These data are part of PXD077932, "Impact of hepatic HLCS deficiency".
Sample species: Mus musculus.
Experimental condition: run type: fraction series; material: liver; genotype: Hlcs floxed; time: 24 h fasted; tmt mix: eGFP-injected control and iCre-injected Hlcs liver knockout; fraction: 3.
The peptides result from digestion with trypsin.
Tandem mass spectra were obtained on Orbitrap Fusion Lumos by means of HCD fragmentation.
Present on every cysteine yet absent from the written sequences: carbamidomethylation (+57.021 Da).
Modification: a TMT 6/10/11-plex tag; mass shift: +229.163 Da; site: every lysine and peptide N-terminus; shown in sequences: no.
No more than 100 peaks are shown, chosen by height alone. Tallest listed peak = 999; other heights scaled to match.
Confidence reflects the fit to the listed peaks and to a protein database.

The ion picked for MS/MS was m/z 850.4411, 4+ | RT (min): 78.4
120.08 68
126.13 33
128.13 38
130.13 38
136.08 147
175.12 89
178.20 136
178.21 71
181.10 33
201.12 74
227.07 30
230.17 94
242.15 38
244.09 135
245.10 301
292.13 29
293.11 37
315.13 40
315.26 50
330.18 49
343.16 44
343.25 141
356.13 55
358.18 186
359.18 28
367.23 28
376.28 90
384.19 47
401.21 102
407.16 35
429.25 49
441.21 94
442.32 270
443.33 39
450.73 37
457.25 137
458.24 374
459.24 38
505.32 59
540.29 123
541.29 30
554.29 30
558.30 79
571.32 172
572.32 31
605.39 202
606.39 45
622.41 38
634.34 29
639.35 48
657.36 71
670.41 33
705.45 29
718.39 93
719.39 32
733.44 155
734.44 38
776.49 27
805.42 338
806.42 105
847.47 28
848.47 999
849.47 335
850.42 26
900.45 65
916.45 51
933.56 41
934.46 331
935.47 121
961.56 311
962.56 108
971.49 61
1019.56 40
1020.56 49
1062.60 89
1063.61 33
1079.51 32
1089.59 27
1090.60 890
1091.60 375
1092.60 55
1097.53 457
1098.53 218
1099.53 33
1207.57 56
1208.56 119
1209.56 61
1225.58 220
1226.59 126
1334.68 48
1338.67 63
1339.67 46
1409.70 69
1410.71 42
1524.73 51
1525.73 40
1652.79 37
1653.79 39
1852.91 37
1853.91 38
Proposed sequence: IVYQDIEPM[+15.9949]IVTVQDALQYESFIGPER
ID confidence: 99%
Modified residues: oxidation on M9; Precursor error: +1.0 ppm; Bonds covered: 22 of 26; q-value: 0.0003; Source protein: Aldehyde oxidase 3 (Aox3, G3X982); Precursor neutral mass: 3397.735 Da
Fragment annotation: 120.08 (immonium F) | 126.13 (tag reporter) | 128.13 (tag reporter) | 130.13 (tag reporter) | 136.08 (immonium Y) | 175.12 (y1) | 201.12 (int. VT) | 230.17 (cleaved tag) | 242.15 (int. LQ) | 244.09 (int. QD) | 245.10 (int. PM[+15.9949]) | 292.13 (int. YQ) | 293.11 (int. YE) | 315.13 (int. QDA) | 315.26 (a1) | 343.16 (int. VQD) | 343.25 (b1) | 358.18 (int. PM[+15.9949]I) | 359.18 (int. PM[+15.9949]I isotope) | 384.19 (y3-NH3) | 401.21 (y3) | 407.16 (int. YQD) | 441.21 (y4-NH3) | 442.32 (b2) | 443.33 (b2 isotope) | 457.25 (int. PM[+15.9949]IV) | 458.24 (y4) | 459.24 (y4 isotope) | 554.29 (y5-NH3) | 558.30 (int. PM[+15.9949]IVT) | 571.32 (y5) | 572.32 (y5 isotope) | 605.39 (b3) | 606.39 (b3 isotope) | 657.36 (int. PM[+15.9949]IVTV) | 705.45 (a4) | 718.39 (y6) | 719.39 (y6 isotope) | 733.44 (b4) | 734.44 (b4 isotope) | 805.42 (y7) | 806.42 (y7 isotope) | 848.47 (b5) | 849.47 (b5 isotope) | 916.45 (y8-H2O) | 933.56 (a6) | 934.46 (y8) | 935.47 (y8 isotope) | 961.56 (b6) | 962.56 (b6 isotope) | 1062.60 (a7) | 1063.61 (a7 isotope) | 1079.51 (y9-H2O) | 1090.60 (b7) | 1091.60 (b7 isotope) | 1092.60 (b7 2nd isotope) | 1097.53 (y9) | 1098.53 (y9 isotope) | 1099.53 (y9 2nd isotope) | 1207.57 (y10-H2O) | 1208.56 (y10-NH3) | 1209.56 (y10-NH3 isotope) | 1225.58 (y10) | 1226.59 (y10 isotope) | 1334.68 (b9) | 1338.67 (y11) | 1339.67 (y11 isotope) | 1409.70 (y12) | 1410.71 (y12 isotope) | 1524.73 (y13) | 1525.73 (y13 isotope) | 1652.79 (y14) | 1653.79 (y14 isotope) | 1852.91 (y16) | 1853.91 (y16 isotope)